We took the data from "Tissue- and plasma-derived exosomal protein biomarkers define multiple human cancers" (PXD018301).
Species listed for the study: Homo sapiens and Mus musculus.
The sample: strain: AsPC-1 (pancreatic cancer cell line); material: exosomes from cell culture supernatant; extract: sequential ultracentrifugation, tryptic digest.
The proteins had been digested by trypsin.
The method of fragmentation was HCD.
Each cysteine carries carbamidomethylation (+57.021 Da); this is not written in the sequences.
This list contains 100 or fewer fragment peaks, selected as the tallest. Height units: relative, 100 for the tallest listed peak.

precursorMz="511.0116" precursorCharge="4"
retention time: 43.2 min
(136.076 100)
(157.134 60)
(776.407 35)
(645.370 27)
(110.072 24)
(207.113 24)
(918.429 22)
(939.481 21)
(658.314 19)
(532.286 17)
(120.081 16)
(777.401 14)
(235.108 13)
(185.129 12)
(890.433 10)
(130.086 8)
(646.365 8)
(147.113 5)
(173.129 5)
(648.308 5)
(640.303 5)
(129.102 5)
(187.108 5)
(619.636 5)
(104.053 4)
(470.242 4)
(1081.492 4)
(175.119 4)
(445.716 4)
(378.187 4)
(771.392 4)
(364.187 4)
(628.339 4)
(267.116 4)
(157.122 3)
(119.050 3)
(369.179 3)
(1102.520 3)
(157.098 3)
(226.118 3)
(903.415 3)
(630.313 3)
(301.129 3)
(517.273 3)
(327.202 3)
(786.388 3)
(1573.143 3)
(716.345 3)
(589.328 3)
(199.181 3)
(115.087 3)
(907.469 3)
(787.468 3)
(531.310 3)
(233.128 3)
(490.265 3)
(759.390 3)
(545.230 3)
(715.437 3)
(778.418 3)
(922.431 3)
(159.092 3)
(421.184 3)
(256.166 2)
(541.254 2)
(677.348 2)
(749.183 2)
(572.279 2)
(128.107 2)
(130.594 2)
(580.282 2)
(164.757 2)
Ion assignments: y1 (147.113), y4 (532.286), y5 (645.370), y6 (776.407), y8 (1102.520), y15+++ (619.636), b2 (185.129), b9 (939.481), b9++ (470.242), b15++ (890.433), y1-H2O (129.102), y1-NH3 (130.086), y5-NH3 (628.339), y6-NH3 (759.390), y7-NH3 (922.431), a2 (157.134), immonium M (104.053), immonium Y (136.076)
Leading candidate: ALLDRGESPYYMLNRDK
Confidence: 0.90
Close rivals: none
Mass error: +3.6 ppm
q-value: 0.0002
Neutral mass: 2040.017 Da
Residues the ladder does not order: A1-L2, L3-P9, N14-R15